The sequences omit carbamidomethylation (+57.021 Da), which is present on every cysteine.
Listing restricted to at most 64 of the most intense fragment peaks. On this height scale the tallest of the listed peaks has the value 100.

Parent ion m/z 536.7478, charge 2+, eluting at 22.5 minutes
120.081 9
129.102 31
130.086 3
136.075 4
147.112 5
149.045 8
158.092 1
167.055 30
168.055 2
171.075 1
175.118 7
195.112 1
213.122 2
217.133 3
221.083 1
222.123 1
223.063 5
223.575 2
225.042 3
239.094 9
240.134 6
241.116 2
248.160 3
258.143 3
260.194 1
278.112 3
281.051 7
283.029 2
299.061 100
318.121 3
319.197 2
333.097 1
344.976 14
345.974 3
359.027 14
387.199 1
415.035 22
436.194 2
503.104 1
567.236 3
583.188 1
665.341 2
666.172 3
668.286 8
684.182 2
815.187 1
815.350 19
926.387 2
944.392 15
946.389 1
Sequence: KEFTMTCR, 0.99
Mods: only the fixed ones
Chemical formula: C44H73N13O14S2
Explained intensity: 21%
Cleavages seen: 6 of 7
Observed mass: 1071.481 Da
Order not fixed by the main ion series: T6-C7
Labelled peaks: 120.08 immonium F; 158.09 y(1)-NH3; 175.12 y(1); 240.13 b(2)-H2O; 241.12 b(2)-NH3; 258.14 b(2); 318.12 y(2)-NH3; 387.20 b(3)-H2O; 436.19 y(3); 567.24 y(4); 668.29 y(5); 815.35 y(6); 926.39 y(7)-H2O; 944.39 y(7)

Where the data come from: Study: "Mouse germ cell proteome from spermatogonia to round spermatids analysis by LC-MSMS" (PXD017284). Species: Mus musculus. The sample: material: male germ cells; fraction: fraction 3. The proteins had been digested by trypsin. Note that the data were acquired on Q Exactive HF with HCD fragmentation.